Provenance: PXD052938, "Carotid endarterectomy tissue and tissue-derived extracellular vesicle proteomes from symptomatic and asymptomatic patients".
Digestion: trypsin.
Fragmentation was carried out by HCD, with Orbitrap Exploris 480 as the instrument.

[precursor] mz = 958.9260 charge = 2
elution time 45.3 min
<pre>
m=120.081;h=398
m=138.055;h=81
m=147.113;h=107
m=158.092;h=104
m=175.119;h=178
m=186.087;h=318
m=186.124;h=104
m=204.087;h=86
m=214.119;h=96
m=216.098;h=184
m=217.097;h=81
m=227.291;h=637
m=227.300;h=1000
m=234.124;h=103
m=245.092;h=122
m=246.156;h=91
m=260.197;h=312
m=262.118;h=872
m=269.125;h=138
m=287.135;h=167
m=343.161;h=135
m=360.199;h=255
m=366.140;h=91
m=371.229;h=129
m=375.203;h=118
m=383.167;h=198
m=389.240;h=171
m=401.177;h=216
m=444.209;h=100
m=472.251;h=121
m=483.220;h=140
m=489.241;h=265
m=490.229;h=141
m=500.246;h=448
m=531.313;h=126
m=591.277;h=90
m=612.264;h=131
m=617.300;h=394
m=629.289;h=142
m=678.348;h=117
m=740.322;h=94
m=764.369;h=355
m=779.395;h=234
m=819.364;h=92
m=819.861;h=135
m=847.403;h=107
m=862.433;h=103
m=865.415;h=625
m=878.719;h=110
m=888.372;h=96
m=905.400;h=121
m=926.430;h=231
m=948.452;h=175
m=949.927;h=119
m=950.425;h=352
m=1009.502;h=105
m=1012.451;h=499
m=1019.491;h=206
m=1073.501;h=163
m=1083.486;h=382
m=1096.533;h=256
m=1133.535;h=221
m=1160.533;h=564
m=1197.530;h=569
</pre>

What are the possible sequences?
FNLDTENAM(+15.99)TFQENAR (99%)

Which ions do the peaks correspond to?
120.081 -> imm. F | 158.092 -> y(1)-NH3 | 175.119 -> y(1) | 186.087 -> internal NA | 234.124 -> a(2) | 245.092 -> b(2)-NH3 | 246.156 -> y(2) | 262.118 -> b(2) | 343.161 -> internal NLD | 360.199 -> y(3) | 375.203 -> b(3) | 444.209 -> internal NLDT | 489.241 -> y(4) | 490.229 -> b(4) | 591.277 -> b(5) | 617.300 -> y(5) | 764.369 -> y(6) | 819.364 -> y(14)-H2O²⁺ | 819.861 -> y(14)-NH3²⁺ | 847.403 -> y(7)-H2O | 865.415 -> y(7) | 888.372 -> b(8)-NH3 | 905.400 -> b(8) | 948.452 -> y(8)-CH4SO | 949.927 -> precursor-H2O²⁺ | 1012.451 -> y(8) | 1019.491 -> y(9)-CH4SO | 1083.486 -> y(9) | 1133.535 -> y(10)-CH4SO | 1197.530 -> y(10)

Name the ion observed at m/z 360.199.
The signal at m/z 360.199 corresponds to y(3), namely the last 3 residues (NAR), charge 1+.

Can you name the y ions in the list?
y1, y2, y3, y4, y5, y6, y7, y8, y9 and y10.